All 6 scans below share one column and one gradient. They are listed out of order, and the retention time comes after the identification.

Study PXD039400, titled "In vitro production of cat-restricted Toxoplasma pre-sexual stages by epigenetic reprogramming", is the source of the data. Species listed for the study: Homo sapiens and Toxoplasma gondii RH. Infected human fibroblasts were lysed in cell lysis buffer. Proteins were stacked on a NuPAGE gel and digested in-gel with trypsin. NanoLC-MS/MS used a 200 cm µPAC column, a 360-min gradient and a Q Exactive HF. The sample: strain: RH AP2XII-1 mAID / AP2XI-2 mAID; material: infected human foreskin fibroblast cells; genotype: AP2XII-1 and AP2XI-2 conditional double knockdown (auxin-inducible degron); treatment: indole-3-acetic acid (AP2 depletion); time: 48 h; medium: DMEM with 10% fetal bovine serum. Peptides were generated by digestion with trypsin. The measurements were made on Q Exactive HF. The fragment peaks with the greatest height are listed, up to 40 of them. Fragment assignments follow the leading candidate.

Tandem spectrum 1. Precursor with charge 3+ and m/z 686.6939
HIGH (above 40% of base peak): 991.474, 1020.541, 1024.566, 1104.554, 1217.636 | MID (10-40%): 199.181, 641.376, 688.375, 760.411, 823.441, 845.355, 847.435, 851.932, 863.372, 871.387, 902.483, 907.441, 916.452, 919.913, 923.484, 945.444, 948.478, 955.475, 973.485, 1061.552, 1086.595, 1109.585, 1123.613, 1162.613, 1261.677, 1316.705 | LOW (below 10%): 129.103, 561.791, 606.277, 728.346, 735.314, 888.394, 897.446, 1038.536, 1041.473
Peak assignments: y5 = 606.277; y6 +E = 735.314; y7 +Q = 863.372; y8 +K = 991.474; y9 +L = 1104.554; y10 +L = 1217.636; y11 +V = 1316.705; y14++ +EEQ = 851.932; y15++ +E = 916.452; y1-H2O = 129.103; y7-H2O = 845.355; y15-H2O++ = 907.441; a2 = 199.181
Candidate peptides:
1. LLEEEQVLLKQEDQSEK - 99%
RT: 94.5 min

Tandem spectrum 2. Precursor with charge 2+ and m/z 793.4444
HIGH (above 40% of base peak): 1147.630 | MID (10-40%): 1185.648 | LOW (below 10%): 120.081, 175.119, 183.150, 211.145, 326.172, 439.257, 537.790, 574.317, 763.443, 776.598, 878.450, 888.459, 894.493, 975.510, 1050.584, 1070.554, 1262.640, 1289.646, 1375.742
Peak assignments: y1 +R = 175.119; y6 = 763.443; y7 +M = 894.493; y9 +GV = 1050.584; y10 +P = 1147.630; y10++ = 574.317; y11 +D = 1262.640; y12 +L = 1375.742; b2 +LP = 211.145; b4 +LD = 439.257; a2 = 183.150; internal PLD = 326.172; Imm-F = 120.081
Candidate peptides:
1. LPLDPGVMFQLLSR - 99%
RT: 329.9 min

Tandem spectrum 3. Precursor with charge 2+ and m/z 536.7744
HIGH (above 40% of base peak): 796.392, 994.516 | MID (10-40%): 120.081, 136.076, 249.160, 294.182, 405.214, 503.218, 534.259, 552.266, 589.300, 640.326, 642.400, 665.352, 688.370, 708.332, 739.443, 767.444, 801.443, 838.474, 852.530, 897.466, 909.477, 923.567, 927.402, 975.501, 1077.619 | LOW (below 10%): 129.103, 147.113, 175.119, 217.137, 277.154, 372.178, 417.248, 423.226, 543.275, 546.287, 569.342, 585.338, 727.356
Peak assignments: y1 +K = 147.113; y2 +F = 294.182; y3 +E = 423.226; y4 +E = 552.266; y5 +I = 665.352; y6 +M = 796.392; y7 +L = 909.477; b2 +YL = 277.154; y1-H2O = 129.103; y3-H2O = 405.214; y4-H2O = 534.259; a2 = 249.160; internal IEE = 372.178; internal MIEE = 503.218; Imm-F = 120.081; Imm-Y = 136.076
Candidate peptides:
1. YLMIEEFK - 99%
RT: 139.4 min

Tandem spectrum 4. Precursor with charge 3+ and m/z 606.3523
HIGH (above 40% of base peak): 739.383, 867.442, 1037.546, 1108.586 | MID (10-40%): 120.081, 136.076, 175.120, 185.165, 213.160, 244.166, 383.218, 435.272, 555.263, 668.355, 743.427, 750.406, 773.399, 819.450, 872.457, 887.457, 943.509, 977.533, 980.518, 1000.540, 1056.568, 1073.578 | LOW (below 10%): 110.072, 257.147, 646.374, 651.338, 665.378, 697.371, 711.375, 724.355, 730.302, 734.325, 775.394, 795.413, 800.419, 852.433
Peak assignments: y1 +R = 175.120; y3 +AH = 383.218; y5 +GD = 555.263; y6 +I = 668.355; y7 +A = 739.383; y8 +Q = 867.442; y9 +L = 980.518; y10 +G = 1037.546; y11 +A = 1108.586; b2 +VL = 213.160; a2 = 185.165; Imm-H = 110.072
Candidate peptides:
1. VLVIGAGVAGLQAIGDAHR - 99%
RT: 185.6 min

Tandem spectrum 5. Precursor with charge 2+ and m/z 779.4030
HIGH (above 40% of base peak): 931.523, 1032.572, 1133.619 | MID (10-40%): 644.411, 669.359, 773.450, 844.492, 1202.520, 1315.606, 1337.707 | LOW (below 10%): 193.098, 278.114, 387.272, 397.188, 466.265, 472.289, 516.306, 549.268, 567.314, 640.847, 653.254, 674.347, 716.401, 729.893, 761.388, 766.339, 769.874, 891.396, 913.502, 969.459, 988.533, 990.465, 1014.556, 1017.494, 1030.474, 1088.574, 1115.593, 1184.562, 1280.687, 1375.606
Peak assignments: y3 +IVR = 387.272; y5 +KE = 644.411; y6 +E = 773.450; y7 +A = 844.492; y8 +S = 931.523; y8++ = 466.265; y9 +T = 1032.572; y10 +T = 1133.619; y10++ = 567.314; y11 +F = 1280.687; y11++ = 640.847; y12 +G = 1337.707; y12++ = 669.359; b3 +GYG = 278.114; y9-H2O = 1014.556; a2 = 193.098
Candidate peptides:
1. GYGFTTSAEKEIVR - 99%
RT: 73.0 min

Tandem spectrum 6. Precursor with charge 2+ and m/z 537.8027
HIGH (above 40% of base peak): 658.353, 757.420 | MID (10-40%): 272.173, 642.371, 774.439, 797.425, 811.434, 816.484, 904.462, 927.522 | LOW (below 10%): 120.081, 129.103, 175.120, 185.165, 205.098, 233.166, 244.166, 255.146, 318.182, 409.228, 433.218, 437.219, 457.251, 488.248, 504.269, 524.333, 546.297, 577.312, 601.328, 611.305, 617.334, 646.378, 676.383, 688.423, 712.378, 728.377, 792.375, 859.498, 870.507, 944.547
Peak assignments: y1 +R = 175.120; y2 +P = 272.173; y4 +SE = 488.248; y5 +L = 601.328; y6 +G = 658.353; y7 +V = 757.420; y8 +L = 870.507; y9 +G = 927.522; b2 +FG = 205.098; b3 +L = 318.182; y2-NH3 = 255.146; Imm-F = 120.081
Candidate peptides:
1. FGLVGLSEPR - 99%
Likely also present: KPTWAAGVADALSGNR (3+, m/z 538.62): y4 = 433.218; y5 = 546.297; y6 = 617.334; b7 = 712.378
RT: 119.0 min